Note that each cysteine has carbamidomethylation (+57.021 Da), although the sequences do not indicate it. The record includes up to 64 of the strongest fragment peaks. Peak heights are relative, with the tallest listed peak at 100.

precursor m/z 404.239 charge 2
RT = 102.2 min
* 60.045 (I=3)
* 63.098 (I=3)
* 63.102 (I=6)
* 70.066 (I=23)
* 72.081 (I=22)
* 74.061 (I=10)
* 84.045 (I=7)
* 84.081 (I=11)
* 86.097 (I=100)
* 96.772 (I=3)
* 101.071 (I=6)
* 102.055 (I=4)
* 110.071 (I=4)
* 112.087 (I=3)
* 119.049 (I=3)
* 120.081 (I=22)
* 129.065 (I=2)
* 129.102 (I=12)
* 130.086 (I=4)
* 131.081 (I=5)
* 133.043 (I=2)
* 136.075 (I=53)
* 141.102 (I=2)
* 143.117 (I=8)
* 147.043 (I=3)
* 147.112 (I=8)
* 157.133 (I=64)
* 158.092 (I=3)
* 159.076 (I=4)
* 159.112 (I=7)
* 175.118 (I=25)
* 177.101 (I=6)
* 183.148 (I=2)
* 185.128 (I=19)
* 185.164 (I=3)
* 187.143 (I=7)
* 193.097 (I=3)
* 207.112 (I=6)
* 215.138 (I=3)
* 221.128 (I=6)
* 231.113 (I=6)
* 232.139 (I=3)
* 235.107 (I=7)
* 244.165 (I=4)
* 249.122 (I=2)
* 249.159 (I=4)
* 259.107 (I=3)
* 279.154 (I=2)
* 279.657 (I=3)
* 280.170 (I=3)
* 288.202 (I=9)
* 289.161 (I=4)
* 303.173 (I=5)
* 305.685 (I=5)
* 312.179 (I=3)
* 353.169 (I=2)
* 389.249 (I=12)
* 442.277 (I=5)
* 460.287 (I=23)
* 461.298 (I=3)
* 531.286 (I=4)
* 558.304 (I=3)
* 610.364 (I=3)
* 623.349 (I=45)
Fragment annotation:
  175.118 y1 +R
  288.202 y2 +I
  389.249 y3 +T
  460.287 y4 +A
  623.349 y5 +Y
  312.179 y5++
  185.128 b2 +AL
  158.092 y1-NH3
  442.277 y4-H2O
  303.173 y5-H2O++
  157.133 a2
  187.143 int TI-CO
  207.112 int YA-CO
  215.138 int TI
  235.107 int YA
  74.061 Imm-T
  86.097 Imm-L/I
  112.087 Imm-R-NH3
  136.075 Imm-Y
Suggested sequence: ALYATIR (95%)
Modifications: none
Elemental formula: C37H62N10O10
Theoretical neutral mass: 806.4650 Da
Neutral mass: 806.463 Da
Residues the ladder does not order: A1-L2

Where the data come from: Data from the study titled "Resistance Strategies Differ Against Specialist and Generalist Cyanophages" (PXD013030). Recorded for this sample: organism: Synechococcus; treatment: cyanophage infection. Digestion: trypsin. Acquisition: HCD on Q Exactive.